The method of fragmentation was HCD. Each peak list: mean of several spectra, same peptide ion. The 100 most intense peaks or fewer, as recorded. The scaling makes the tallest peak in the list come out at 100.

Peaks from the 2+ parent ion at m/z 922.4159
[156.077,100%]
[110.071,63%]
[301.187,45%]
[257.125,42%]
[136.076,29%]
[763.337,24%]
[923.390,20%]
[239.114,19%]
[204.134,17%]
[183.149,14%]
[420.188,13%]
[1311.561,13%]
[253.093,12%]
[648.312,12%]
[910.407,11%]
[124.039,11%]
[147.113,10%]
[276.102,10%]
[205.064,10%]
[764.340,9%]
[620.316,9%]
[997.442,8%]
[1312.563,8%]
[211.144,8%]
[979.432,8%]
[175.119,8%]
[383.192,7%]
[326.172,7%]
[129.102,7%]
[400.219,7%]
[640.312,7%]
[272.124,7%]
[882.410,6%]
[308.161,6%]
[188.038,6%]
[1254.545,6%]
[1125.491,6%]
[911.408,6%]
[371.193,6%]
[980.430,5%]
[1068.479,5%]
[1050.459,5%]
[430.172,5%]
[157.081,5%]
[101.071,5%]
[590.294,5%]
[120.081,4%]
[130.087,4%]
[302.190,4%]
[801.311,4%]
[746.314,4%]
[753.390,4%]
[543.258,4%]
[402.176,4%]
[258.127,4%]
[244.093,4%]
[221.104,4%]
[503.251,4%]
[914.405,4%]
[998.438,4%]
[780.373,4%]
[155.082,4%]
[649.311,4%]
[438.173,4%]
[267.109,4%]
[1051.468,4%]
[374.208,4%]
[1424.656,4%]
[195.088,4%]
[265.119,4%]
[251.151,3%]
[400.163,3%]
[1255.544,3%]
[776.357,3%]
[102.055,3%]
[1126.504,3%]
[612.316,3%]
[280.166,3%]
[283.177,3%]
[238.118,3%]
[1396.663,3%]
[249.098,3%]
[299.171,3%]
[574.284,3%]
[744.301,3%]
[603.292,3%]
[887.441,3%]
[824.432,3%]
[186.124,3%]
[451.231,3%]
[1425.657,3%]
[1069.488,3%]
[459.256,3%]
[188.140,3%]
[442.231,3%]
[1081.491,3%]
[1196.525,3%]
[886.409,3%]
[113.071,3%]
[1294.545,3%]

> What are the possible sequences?
#1 Q(pyro)TLGQHDFSAGEGLYTH [99%]

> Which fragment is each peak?
101.071	imm Q
102.055	imm E
110.071	imm H
120.081	imm F
136.076	imm Y
156.077	y_1
157.081	y_1 M+1
239.114	y_2-H2O
244.093	int. GEG
253.093	int. HD
257.125	y_2
258.127	y_2 M+1
265.119	int. YT
299.171	int. LGQ
308.161	b_3-H2O
326.172	b_3
383.192	b_4
400.163	int. HDF
400.219	int. TLGQ
402.176	y_3-H2O
420.188	y_3
438.173	int. GQHD
590.294	y_5
620.316	a_6
648.312	b_6
649.311	b_6 M+1
746.314	b_7-NH3
763.337	b_7
764.340	b_7 M+1
776.357	y_7
882.410	a_8
910.407	b_8
911.408	b_8 M+1
979.432	b_9-H2O
980.430	b_9-H2O M+1
997.442	b_9
998.438	b_9 M+1
1050.459	b_10-H2O
1051.468	b_10-H2O M+1
1068.479	b_10
1069.488	b_10 M+1
1081.491	y_10
1125.491	b_11
1126.504	b_11 M+1
1196.525	y_11
1254.545	b_12
1255.544	b_12 M+1
1294.545	b_13-NH3
1311.561	b_13
1312.563	b_13 M+1
1396.663	a_14
1424.656	b_14
1425.657	b_14 M+1

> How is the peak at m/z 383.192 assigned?
m/z 383.192 is b_4: the first 4 residues (QTLG), charge 1+.